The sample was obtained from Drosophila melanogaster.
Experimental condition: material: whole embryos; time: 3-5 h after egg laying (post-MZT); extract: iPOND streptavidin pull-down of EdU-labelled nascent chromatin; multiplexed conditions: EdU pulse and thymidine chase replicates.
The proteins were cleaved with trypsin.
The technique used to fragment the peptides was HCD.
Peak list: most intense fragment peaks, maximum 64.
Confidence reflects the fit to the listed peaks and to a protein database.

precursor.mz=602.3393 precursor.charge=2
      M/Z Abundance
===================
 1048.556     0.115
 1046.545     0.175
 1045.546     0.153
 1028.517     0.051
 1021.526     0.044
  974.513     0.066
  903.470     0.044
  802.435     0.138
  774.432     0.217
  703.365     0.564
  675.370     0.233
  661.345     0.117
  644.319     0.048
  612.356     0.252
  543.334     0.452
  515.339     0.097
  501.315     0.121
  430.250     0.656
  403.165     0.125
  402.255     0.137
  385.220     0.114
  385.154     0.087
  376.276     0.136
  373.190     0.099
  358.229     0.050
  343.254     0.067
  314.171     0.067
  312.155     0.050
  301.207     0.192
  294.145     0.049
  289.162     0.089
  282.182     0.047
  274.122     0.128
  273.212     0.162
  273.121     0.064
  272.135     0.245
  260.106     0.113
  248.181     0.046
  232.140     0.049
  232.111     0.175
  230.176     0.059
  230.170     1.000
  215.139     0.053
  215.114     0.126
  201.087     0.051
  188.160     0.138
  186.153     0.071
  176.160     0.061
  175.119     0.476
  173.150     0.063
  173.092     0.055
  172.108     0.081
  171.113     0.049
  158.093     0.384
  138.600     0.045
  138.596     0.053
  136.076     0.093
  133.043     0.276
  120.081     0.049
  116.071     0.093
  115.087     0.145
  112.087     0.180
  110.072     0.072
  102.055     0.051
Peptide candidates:
1. [TMT6plex]-AELC[Carbamidomethyl]VLGGR | 0.99
PTMs: a TMT 6/10/11-plex tag on the N-terminus and carbamidomethylation on C4 | Formula: C48[13C]4H91N14[15N]O15S | Intensity explained: 73% | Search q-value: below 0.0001 | Source protein: LD45244p (Tbcb, Q7K1S6) | Location: 182-190 | Organism: Drosophila melanogaster | Observed mass: 1202.664 Da | Residues whose order the peaks leave open: none
Ions assigned:
175.119: y1 +R
232.140: y2 +G
289.162: y3 +G
501.315: y5 +VL
661.345: y6 +C[Carbamidomethyl]
774.432: y7 +L
903.470: y8 +E
301.207: b1 +[TMT6plex]-A
430.250: b2 +E
543.334: b3 +L
703.365: b4 +C[Carbamidomethyl]
802.435: b5 +V
158.093: y1-NH3
215.114: y2-NH3
272.135: y3-NH3
385.220: y4-NH3
644.319: y6-NH3
273.212: a1
402.255: a2
515.339: a3
675.370: a4
171.113: int(LG)
232.111: int(C[Carbamidomethyl]V-CO)
260.106: int(C[Carbamidomethyl]V)
274.122: int(LC[Carbamidomethyl])
373.190: int(LC[Carbamidomethyl]V)
385.154: int(ELC[Carbamidomethyl]-H2O)
403.165: int(ELC[Carbamidomethyl])
102.055: imm E
112.087: imm R-NH3
133.043: imm C(cam)
230.170: tag ion